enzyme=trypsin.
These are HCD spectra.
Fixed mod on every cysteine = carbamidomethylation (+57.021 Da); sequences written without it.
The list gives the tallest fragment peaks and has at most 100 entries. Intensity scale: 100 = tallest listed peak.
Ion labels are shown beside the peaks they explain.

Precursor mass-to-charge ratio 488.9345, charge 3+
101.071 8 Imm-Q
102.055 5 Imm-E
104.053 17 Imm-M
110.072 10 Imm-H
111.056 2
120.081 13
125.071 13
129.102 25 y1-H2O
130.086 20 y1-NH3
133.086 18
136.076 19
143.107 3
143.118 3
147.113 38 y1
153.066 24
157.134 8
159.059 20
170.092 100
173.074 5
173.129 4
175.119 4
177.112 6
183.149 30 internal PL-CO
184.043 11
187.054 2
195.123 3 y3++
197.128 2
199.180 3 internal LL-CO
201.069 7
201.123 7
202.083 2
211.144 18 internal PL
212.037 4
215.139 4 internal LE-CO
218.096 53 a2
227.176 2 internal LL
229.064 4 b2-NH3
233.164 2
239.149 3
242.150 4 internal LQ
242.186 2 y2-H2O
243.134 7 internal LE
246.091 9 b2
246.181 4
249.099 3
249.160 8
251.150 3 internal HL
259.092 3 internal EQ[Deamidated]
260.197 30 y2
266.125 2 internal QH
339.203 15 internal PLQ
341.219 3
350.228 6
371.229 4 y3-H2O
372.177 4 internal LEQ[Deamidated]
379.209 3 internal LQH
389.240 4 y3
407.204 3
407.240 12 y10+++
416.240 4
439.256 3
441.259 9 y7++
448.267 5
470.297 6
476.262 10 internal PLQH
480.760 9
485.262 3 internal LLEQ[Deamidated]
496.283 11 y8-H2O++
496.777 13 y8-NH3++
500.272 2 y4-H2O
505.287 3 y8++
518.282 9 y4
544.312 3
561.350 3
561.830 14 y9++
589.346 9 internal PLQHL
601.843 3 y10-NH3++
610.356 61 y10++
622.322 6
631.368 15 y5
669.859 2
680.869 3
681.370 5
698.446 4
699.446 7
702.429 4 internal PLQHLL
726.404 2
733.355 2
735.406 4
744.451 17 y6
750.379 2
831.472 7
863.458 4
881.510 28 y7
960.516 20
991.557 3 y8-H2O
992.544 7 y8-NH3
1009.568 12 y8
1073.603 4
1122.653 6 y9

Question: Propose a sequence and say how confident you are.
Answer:
  NMPLQHLLEQ[Deamidated]IK | very high